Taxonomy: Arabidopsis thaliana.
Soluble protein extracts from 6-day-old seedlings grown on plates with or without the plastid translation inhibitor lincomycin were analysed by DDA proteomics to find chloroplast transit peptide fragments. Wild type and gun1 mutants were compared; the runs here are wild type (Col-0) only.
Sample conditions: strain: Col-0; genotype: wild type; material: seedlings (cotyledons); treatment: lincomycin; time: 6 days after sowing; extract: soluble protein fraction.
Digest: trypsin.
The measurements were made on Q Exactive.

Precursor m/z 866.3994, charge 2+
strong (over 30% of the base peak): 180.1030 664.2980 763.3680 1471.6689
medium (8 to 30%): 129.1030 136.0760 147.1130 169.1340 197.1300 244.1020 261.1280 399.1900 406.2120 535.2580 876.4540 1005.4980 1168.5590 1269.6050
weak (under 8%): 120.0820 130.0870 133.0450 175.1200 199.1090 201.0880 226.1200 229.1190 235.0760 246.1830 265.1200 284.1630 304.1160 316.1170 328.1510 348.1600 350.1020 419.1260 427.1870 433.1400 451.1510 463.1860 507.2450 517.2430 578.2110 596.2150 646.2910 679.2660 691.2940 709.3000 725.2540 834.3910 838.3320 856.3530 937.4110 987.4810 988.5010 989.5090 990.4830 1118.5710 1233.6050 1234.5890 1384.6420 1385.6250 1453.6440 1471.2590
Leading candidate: IM[+15.9949]SDTYEIVEEC[+57.0215]VK
Posterior probability: 99%
Mods: oxidation on M2 and carbamidomethylation on C12 | Formula: C73H118N16O28S2 | Calculated mass: 1730.7743 Da | Cleavages seen: 12 of 13 | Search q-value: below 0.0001 | Observed mass: 1730.784 Da | Order not fixed by the main ion series: I1-M2
Peak annotations: 147.1130 -> y1, 246.1830 -> y2, 406.2120 -> y3, 535.2580 -> y4, 664.2980 -> y5, 763.3680 -> y6, 876.4540 -> y7, 1005.4980 -> y8, 1168.5590 -> y9, 1269.6050 -> y10, 1384.6420 -> y11, 1471.6689 -> y12, 261.1280 -> b2, 348.1600 -> b3, 463.1860 -> b4, 856.3530 -> b7, 129.1030 -> y1-H2O, 130.0870 -> y1-NH3, 517.2430 -> y4-H2O, 646.2910 -> y5-H2O, 987.4810 -> y8-H2O, 1453.6440 -> y12-H2O, 197.1300 -> b2-CH4SO, 284.1630 -> b3-CH4SO, 399.1900 -> b4-CH4SO, 709.3000 -> b6-H2O, 838.3320 -> b7-H2O, 229.1190 -> internal VE, 235.0760 -> internal M[+15.9949]S, 265.1200 -> internal TY, 304.1160 -> internal SDT, 350.1020 -> internal M[+15.9949]SD, 419.1260 -> internal EEC[+57.0215], 451.1510 -> internal M[+15.9949]SDT, 507.2450 -> internal TYEI, 133.0450 -> imm(C(cam)), 136.0760 -> imm(Y)